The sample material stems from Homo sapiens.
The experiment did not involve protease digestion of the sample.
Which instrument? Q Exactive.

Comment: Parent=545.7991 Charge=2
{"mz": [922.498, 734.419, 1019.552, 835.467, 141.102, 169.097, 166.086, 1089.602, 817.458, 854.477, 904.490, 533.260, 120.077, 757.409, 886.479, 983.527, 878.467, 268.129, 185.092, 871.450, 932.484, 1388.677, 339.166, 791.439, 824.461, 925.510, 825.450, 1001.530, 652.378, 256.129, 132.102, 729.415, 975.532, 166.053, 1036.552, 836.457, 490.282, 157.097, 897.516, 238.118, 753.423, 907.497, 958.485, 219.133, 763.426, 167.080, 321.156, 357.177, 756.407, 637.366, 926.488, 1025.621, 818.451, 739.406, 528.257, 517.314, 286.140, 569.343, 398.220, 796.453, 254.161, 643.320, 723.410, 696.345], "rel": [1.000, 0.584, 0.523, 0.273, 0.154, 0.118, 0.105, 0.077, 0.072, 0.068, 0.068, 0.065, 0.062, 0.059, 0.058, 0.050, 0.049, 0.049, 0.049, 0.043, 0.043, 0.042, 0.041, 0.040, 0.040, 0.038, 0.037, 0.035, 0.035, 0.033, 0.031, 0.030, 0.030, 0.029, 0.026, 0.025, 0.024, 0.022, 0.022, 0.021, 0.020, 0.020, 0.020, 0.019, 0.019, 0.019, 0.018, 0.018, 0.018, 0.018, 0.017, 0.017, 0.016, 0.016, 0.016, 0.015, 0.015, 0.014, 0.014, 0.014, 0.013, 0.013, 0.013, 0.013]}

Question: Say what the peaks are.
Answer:
166.086 y1
637.366 y5
734.419 y6
835.467 y7
922.498 y8
1019.552 y9
169.097 b2
256.129 b3
357.177 b4
723.410 b7
824.461 b8
925.510 b9
817.458 y7-H2O
904.490 y8-H2O
238.118 b3-H2O
339.166 b4-H2O
907.497 b9-H2O
141.102 a2
897.516 a9
157.097 internal PS-CO
167.080 internal PS-H2O
185.092 internal PS
254.161 internal PR
268.129 internal PST-H2O
286.140 internal PST
569.343 internal PRITT
652.378 internal PSTPRI

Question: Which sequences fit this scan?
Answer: APSTPRITTF - very high

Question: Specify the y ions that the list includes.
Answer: y1, y5, y6, y7, y8 and y9.